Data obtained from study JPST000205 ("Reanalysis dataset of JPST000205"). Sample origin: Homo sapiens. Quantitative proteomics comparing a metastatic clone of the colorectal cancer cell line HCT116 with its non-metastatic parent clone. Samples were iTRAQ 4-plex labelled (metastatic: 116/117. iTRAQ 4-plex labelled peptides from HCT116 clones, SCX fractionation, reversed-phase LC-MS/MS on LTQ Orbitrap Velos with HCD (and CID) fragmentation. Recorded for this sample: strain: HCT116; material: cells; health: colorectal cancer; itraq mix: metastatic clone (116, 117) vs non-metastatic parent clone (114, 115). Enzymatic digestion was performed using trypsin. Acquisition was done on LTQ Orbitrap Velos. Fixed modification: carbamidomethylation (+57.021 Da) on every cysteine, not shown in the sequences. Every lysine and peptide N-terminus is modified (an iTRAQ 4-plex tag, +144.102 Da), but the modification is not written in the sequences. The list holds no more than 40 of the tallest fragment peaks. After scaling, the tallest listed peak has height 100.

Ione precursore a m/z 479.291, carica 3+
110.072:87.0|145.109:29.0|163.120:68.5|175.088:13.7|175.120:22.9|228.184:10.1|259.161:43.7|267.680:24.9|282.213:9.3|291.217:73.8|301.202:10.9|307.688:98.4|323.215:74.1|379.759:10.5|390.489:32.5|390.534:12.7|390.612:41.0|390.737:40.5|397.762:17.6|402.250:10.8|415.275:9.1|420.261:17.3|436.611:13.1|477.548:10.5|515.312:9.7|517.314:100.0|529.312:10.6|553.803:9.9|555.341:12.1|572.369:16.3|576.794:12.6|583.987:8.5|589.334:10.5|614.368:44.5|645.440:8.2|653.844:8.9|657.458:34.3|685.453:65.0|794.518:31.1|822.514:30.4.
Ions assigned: y3 517.31, y4(2+) 307.69, imm. H 110.07, y1 291.22, b5 685.45, y4 614.37, y3(2+) 259.16, a5 657.46, a6 794.52, b6 822.51, y2 420.26, b4 572.37, b4-NH3 555.34, y2-H2O 402.25
Top hit: RLSALHPPEK
Est. probability: 0.99
Competing matches: none in contention
PTMs: only the fixed ones | Theoretical neutral mass: 1434.8551 Da | Share of listed intensity explained: 56% | Backbone bonds with an ion: 6 of 9 | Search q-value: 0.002 | Species: Homo sapiens | Precursor neutral mass: 1434.851 Da